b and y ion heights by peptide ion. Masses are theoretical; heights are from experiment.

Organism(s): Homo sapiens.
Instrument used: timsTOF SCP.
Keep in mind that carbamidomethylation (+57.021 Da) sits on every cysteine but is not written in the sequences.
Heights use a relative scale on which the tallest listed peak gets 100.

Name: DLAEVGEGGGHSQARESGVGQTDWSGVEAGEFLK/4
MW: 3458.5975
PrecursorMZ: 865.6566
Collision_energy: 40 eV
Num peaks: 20
300.155 83 b3
397.208 93 y7^2
429.198 61 b4
446.742 17 y8^2
528.266 46 b5
536.308 72 y4
585.288 17 b6
593.329 70 y5
611.809 86 y11^2
664.366 19 y6
714.330 26 b7
793.409 28 y7
885.395 16 b10
892.477 41 y8
947.438 44 b20^2
949.499 92 y9
1011.467 37 b21^2
1036.531 51 y10
1061.991 100 b22^2
1119.505 69 b23^2

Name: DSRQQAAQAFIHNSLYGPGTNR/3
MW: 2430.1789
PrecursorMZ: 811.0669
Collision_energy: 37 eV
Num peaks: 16
289.162 59 y2
544.284 68 y5
552.265 98 b10^2
601.305 46 y6
608.807 31 b11^2
664.839 63 y12^2
764.369 100 y7
777.874 87 b14^2
834.416 69 b15^2
915.948 93 b16^2
956.454 82 b9
964.485 40 y9
1078.528 72 y10
1103.523 20 b10
1215.587 52 y11
1216.607 40 b11

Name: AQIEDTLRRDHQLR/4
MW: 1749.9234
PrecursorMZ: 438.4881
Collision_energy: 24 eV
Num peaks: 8
288.203 77 y2
416.262 40 y3
490.778 37 y7^2
553.320 100 y4
655.358 47 y10^2
668.342 30 b11^2
668.347 24 y5
732.371 48 b12^2

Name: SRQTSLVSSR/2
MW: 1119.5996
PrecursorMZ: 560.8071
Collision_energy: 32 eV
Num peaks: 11
349.183 82 y3
448.251 64 y4
473.247 71 b4
560.279 100 b5
561.336 80 y5
648.367 61 y6
673.363 32 b6
749.415 32 y7
772.431 30 b7
859.463 46 b8
877.474 57 y8

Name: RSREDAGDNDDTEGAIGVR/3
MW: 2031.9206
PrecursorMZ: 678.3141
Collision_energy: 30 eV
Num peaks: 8
558.737 84 b10^2
572.352 34 y6
616.250 54 b11^2
795.325 95 b15^2
802.442 32 y8
917.469 51 y9
938.917 100 y18^2
1146.539 55 y11

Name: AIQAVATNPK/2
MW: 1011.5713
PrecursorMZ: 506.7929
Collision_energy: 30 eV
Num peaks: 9
244.166 45 y2
313.187 100 b3
358.208 16 y3
384.224 25 b4
459.256 56 y4
530.293 77 y5
629.362 65 y6
700.399 43 y7
828.457 73 y8